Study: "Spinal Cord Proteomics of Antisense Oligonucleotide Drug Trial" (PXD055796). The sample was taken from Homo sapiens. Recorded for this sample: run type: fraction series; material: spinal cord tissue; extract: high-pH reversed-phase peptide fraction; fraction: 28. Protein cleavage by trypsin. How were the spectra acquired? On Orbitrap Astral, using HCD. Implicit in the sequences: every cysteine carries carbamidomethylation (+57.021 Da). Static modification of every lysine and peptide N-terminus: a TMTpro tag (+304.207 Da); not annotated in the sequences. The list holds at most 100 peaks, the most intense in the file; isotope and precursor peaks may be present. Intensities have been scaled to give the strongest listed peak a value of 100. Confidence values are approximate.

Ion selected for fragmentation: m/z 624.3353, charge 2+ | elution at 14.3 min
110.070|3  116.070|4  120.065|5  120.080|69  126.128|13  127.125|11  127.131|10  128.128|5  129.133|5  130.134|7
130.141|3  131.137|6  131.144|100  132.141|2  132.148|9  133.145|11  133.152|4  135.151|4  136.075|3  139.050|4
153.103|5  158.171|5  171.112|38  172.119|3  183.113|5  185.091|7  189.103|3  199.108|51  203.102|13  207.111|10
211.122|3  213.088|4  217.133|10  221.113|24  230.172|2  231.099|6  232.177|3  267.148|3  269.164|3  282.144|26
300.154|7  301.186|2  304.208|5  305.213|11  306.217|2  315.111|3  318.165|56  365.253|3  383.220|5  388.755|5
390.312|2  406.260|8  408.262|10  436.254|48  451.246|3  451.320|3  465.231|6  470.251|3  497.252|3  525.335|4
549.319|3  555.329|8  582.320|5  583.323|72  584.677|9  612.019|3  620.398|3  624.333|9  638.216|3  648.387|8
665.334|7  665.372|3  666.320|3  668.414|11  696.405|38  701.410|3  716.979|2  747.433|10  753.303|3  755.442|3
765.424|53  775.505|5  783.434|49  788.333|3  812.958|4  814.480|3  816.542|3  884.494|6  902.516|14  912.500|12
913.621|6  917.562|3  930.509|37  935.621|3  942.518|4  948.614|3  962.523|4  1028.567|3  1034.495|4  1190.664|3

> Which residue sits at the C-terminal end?
Threonine, i.e. T.

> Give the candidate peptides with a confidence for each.
1. MFLSFPTT [0.99]

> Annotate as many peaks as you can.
[(131.144, "reporter ion"), (583.323, "b2"), (120.080, "imm F"), (318.165, "y3"), (765.424, "b4-H2O"), (199.108, "PT internal"), (783.434, "b4"), (436.254, "b1"), (696.405, "b3"), (171.112, "PT-CO internal"), (930.509, "b5"), (221.113, "y2"), (902.516, "a5"), (126.128, "reporter ion"), (203.102, "y2-H2O"), (912.500, "b5-H2O"), (127.125, "reporter ion"), (133.145, "reporter ion"), (305.213, "tag ion"), (668.414, "a3"), (408.262, "a1"), (127.131, "reporter ion"), (132.148, "reporter ion"), (624.333, "parent 2+"), (555.329, "a2"), (130.134, "reporter ion"), (300.154, "y3-H2O"), (465.231, "y4"), (131.137, "reporter ion"), (120.065, "y1"), (129.133, "reporter ion"), (128.128, "reporter ion"), (135.151, "reporter ion"), (133.152, "reporter ion"), (130.141, "reporter ion"), (755.442, "a4"), (306.217, "tag ion isotope"), (132.141, "reporter ion")]

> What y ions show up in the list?
y1, y2, y3 and y4.

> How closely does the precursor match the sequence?
Expected m/z 624.3369; deviation -2.6 ppm.